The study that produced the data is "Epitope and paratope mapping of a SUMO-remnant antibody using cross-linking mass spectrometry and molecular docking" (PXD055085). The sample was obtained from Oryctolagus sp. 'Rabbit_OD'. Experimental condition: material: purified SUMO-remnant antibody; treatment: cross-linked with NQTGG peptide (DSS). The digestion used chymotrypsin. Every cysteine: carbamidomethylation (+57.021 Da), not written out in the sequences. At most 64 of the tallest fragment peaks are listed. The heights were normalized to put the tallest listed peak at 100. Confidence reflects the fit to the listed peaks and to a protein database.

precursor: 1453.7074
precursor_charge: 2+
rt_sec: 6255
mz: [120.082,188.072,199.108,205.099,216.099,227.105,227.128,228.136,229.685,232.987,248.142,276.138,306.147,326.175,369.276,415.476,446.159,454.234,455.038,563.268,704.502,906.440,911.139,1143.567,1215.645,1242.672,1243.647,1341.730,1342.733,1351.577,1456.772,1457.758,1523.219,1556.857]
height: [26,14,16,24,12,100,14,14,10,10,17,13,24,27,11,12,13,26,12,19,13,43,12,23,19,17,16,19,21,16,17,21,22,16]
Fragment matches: 205.099 is y1+, 306.147 is y2+, 906.440 is y7+, 1351.577 is y11+, 1143.567 is b10+, 1242.672 is b11+, 1341.730 is b12+, 1456.772 is b13+, 563.268 is y4-H2O+, 326.175 is internal PEV, 454.234 is internal PEVQ, 120.082 is imm. F, 1342.733 is b12+ isotope
Sequences that fit:
* ISRTPEVTCVVVDVSQDDPEVQFTW - 90%
Mods: only the fixed ones; Molecular formula: C127H196N32O44S; Bond coverage: 8 of 24; Measured neutral mass: 2905.400 Da; Cleavage: one end was not made by the enzyme